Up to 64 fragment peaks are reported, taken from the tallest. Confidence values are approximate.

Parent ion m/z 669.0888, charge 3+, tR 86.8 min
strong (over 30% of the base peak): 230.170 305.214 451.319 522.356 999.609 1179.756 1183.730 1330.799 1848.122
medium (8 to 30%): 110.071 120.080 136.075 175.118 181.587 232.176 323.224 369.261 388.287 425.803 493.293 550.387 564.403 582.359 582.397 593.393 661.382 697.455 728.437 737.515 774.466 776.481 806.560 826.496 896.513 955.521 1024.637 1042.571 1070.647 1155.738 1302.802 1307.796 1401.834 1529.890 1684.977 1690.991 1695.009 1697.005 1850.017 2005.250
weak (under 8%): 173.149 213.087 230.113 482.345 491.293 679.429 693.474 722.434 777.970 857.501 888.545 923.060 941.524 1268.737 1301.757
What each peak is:
451.32,y1 +K(tmtpro)
550.39,y2 +V
697.46,y3 +F
826.50,y4 +E
941.52,y5 +D
1042.57,y6 +T
1268.74,y8 +LI
737.52,b1 +(tmtpro)-K(tmtpro)
369.26,b1(2+)
425.80,b2(2+) +L
482.35,b3(2+) +I
1179.76,b5 +TD
728.44,b7(2+) +EF
777.97,b8(2+) +V
2005.25,parent
120.08,imm(F)
305.21,cleaved tag
What it could be: {"(tmtpro)-K(tmtpro)LITDEFVK(tmtpro)": 0.99}
Modifications: a TMTpro tag on the N-terminus, a TMTpro tag on K1 and a TMTpro tag on K9; Explained intensity: 31%; Bond coverage: 8 of 8; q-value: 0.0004; Observed mass: 2004.245 Da; Order not shown by the fragments: none
Probably co-isolated: (tmtpro)-STPAITLENPDIK(tmtpro) [z=3] - b2 493.29, y2 564.40, b4 661.38, y3 679.43, b5 774.47, y4 776.48

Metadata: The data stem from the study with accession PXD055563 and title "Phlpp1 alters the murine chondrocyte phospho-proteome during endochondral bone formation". The sample originates from Mus musculus. The sample: material: chondrocytes; extract: total protein (unenriched); fraction: 03. Proteolytic enzyme: trypsin. The experiment used Orbitrap Fusion Lumos as its mass spectrometer.